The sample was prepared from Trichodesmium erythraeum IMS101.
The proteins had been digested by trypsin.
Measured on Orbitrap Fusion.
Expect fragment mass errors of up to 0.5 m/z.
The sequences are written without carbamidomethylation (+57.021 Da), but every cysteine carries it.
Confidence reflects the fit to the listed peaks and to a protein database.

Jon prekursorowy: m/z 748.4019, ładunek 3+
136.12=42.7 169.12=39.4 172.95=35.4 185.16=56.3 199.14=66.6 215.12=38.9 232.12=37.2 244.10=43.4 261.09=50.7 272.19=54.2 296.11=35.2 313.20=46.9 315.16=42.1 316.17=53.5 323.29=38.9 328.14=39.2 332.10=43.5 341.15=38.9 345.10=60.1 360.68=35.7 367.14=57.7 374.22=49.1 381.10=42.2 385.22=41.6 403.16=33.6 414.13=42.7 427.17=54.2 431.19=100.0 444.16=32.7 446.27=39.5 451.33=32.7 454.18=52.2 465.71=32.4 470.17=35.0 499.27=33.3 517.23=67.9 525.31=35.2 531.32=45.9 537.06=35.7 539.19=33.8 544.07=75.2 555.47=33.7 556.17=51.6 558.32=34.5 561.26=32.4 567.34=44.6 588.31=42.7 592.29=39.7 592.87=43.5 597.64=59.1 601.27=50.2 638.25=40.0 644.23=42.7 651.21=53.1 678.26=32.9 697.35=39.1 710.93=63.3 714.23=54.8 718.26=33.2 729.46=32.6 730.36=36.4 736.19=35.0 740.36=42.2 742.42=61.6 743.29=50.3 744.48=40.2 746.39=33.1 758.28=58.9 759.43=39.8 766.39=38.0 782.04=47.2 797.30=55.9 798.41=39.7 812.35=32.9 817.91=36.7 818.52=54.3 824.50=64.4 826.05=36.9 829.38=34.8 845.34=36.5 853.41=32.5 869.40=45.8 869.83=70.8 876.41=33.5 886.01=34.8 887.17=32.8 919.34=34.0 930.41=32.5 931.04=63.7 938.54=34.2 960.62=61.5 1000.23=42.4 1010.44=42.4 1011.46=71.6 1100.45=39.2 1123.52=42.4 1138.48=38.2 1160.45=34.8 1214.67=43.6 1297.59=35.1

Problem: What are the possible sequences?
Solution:
- LSDNSIQPTLLMLNESIINK	99%

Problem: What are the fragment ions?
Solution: y2 = 261.09; b3 = 316.17; y3 = 374.22; b5 = 517.23; b13++ = 714.23; b7 = 758.28; y8 = 930.41

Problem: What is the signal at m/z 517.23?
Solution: The peak at m/z 517.23 is the ion b5, which here means the first 5 residues (LSDNS), charge 1+.